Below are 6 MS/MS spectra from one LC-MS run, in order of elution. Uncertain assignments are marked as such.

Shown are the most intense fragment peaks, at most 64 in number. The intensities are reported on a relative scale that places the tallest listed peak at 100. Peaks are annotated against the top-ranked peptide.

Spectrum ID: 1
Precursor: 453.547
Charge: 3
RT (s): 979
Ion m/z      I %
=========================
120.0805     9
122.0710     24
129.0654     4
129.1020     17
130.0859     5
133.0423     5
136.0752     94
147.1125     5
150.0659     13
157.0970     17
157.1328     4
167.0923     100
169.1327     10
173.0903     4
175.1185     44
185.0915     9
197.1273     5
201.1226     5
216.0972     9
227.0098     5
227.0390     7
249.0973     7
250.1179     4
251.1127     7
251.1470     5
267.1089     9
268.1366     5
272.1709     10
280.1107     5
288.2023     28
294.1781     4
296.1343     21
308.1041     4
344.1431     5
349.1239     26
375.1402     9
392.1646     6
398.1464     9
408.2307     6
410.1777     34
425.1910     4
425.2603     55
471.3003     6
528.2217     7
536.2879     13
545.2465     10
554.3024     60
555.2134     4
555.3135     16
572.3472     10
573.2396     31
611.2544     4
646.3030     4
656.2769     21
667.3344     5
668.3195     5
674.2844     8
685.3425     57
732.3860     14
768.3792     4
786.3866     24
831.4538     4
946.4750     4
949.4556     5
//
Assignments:
* 167.09 = a1
* 136.08 = imm Y
* 554.30 = y4
* 685.34 = y5
* 425.26 = y3
* 175.12 = y1
* 410.18 = b3
* 573.24 = b4
* 288.20 = y2
* 786.39 = y6
* 296.13 = b2
* 656.28 = b5-H2O
* 536.29 = y4-H2O
* 545.25 = a4
* 216.10 = internal TN
* 398.15 = internal MEH
* 267.11 = internal EH
* 674.28 = b5
* 249.10 = internal EH-H2O
* 392.16 = b3-H2O
* 408.23 = y3-NH3
* 949.46 = y7
* 268.14 = a2
* 251.15 = internal HI
* 668.32 = y5-NH3
* 667.33 = y5-H2O
* 768.38 = y6-H2O
Peptide candidates:
1) (cam)-HTNYTMEHIR	60%
2) H(cam)TNYTMEHIR	10%
These differ only in where the modification sits.

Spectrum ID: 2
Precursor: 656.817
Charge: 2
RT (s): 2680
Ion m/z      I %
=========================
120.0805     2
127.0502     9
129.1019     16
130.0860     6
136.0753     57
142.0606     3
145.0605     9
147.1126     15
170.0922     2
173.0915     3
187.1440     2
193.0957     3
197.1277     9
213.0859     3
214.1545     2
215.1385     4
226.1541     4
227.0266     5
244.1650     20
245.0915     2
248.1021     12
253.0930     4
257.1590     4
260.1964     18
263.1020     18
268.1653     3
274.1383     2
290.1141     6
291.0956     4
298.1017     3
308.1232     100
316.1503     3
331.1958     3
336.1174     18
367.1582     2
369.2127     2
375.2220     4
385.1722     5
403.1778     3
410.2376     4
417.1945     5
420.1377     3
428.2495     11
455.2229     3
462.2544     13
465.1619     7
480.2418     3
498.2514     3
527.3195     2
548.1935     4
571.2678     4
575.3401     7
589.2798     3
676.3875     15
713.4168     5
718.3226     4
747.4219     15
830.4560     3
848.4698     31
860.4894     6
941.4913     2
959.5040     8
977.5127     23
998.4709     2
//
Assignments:
* 308.12 = a2
* 136.08 = imm Y
* 848.47 = y8
* 977.51 = y9
* 336.12 = b2
* 260.20 = y2
* 129.10 = y1-H2O
* 147.11 = y1
* 747.42 = y7
* 676.39 = y6
* 462.25 = y4
* 145.06 = a1
* 197.13 = internal TL-H2O
* 959.50 = y9-H2O
* 575.34 = y5
* 465.16 = b3
* 130.09 = y1-NH3
* 417.19 = internal TLSD
* 215.14 = internal TL
* 375.22 = y3
* 548.19 = b4-H2O
* 316.15 = internal LSD
* 830.46 = y8-H2O
* 173.09 = internal TA
* 274.14 = internal TAT
* 187.14 = internal TL-CO
Peptide candidates:
1) (cam)-DYETATLSDIK	65%
2) D(cam)YETATLSDIK	5%
These differ only in where the modification sits.

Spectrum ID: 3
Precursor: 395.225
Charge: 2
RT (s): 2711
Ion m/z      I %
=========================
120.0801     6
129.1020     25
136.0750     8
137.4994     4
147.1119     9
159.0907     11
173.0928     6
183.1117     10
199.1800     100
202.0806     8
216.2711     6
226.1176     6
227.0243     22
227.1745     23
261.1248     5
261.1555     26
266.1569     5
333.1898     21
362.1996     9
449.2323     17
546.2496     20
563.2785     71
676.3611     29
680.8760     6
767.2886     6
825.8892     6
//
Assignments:
* 199.18 = a2
* 563.28 = y5
* 676.36 = y6
* 261.16 = y2
* 129.10 = y1-H2O
* 227.17 = b2
* 546.25 = y5-NH3
* 449.23 = y4
* 147.11 = y1
* 362.20 = y3
* 202.08 = internal NS
Peptide candidates:
1) LLNSTNK	99%
Elemental formula: C33H60N10O12
Protein's organism: Homo sapiens
Termini: one end was not made by the enzyme

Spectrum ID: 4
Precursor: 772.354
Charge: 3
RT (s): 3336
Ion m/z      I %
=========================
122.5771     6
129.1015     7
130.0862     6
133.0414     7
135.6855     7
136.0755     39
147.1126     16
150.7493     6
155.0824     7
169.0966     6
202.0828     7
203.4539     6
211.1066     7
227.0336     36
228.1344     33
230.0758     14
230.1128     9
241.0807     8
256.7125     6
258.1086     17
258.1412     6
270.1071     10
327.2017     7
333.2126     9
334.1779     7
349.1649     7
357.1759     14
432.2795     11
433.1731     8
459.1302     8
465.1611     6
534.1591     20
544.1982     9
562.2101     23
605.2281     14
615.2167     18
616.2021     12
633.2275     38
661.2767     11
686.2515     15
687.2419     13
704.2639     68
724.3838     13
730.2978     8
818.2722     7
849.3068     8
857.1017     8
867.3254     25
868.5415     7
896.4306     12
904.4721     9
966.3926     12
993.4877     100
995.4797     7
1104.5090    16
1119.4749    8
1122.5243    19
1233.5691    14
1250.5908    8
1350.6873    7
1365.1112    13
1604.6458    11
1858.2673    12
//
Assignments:
* 993.49 = y9
* 704.26 = b7
* 136.08 = imm Y
* 633.23 = b6
* 228.13 = internal VQ
* 867.33 = b8
* 562.21 = internal PGDYE
* 534.16 = b5
* 1122.52 = y10
* 615.22 = b6-H2O
* 258.11 = internal QE
* 147.11 = y1
* 1104.51 = y10-H2O
* 686.25 = b7-H2O
* 1233.57 = y11-NH3
* 357.18 = internal VQE
* 230.08 = b2
* 605.23 = a6
* 724.38 = y6
* 896.43 = y8
* 966.39 = b9
* 661.28 = internal PGDYEV
* 432.28 = y4
* 270.11 = internal PGD
* 333.21 = y3
* 230.11 = internal QE-CO
* 1250.59 = y11
* 433.17 = internal PGDY
* 459.13 = b4-H2O
* 129.10 = y1-H2O
* 202.08 = a2
* 155.08 = internal PG
* 327.20 = internal VVQ
* 133.04 = imm C(cam)
* 130.09 = y1-NH3
* 465.16 = internal GDYE
Peptide candidates:
1) (cam)-DGSC(cam)GVAYVVQEPGDYEVSVK	70%

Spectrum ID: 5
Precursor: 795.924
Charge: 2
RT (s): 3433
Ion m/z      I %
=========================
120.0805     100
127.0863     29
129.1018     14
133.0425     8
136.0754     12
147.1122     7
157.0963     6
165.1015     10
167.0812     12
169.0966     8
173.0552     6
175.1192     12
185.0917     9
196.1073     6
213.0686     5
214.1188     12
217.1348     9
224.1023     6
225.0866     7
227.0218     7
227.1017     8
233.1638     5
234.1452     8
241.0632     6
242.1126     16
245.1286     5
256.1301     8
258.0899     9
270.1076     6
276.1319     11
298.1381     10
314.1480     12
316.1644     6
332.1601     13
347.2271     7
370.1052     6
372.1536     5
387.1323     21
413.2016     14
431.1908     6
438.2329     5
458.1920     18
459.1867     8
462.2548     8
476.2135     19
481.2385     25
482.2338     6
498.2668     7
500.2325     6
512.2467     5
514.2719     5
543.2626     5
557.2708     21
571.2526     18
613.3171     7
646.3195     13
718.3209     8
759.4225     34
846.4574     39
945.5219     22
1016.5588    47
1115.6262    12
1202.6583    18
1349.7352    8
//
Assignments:
* 120.08 = imm F
* 1016.56 = y10
* 846.46 = y8
* 759.42 = y7
* 945.52 = y9
* 557.27 = b5-H2O
* 476.21 = b4
* 1202.66 = y12
* 242.11 = b2
* 129.10 = y1-H2O
* 413.20 = internal PSLD
* 646.32 = b6
* 332.16 = internal PFS
* 1115.63 = y11
* 314.15 = internal PFS-H2O
* 167.08 = internal SP-H2O
* 214.12 = a2
* 185.09 = internal SP
* 217.13 = internal PF-CO
* 234.15 = y2
* 462.25 = y4
* 1349.74 = y13
* 147.11 = y1
* 347.23 = y3
* 613.32 = internal PSLDLS
* 157.10 = internal SP-CO
* 224.10 = b2-H2O
* 245.13 = internal PF
Peptide candidates:
1) (cam)-SPFSVAVSPSLDLSK	70%

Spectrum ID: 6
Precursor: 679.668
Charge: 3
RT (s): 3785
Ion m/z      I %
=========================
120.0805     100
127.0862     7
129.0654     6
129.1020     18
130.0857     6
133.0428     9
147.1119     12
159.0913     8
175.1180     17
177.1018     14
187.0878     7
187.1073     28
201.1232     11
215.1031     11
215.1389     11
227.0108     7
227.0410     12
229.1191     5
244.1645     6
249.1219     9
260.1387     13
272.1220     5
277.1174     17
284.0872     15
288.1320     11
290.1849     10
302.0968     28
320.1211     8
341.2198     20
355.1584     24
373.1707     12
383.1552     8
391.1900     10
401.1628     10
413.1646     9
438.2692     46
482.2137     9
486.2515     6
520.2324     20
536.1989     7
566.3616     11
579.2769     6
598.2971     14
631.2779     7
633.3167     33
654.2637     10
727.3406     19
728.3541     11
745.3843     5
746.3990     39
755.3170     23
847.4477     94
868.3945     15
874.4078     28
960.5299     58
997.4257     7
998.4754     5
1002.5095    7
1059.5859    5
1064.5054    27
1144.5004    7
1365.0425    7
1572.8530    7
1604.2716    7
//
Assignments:
* 120.08 = imm F
* 438.27 = y4
* 874.41 = y7
* 1064.51 = b9
* 341.22 = y3
* 727.34 = y6
* 129.10 = y1-H2O
* 598.30 = y5
* 147.11 = y1
* 728.35 = b6-NH3
* 133.04 = imm C(cam)
* 159.09 = imm W
* 320.12 = internal N(deam)GF
* 244.16 = y2
* 130.09 = y1-NH3
* 745.38 = b6
Peptide candidates:
1) KTWLTN(deam)GFDVFEC(cam)PPPK	80%

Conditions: Sampled organism(s): Homo sapiens. Conditions of this sample: strain: HepG2-NTCP-K7; material: cell extract; time: 5 min; extract: streptavidin bead pull-down, urea elution. Enzyme used for proteolysis: trypsin. The peptide ions were fragmented by HCD; the mass spectrometer was Orbitrap Exploris 480.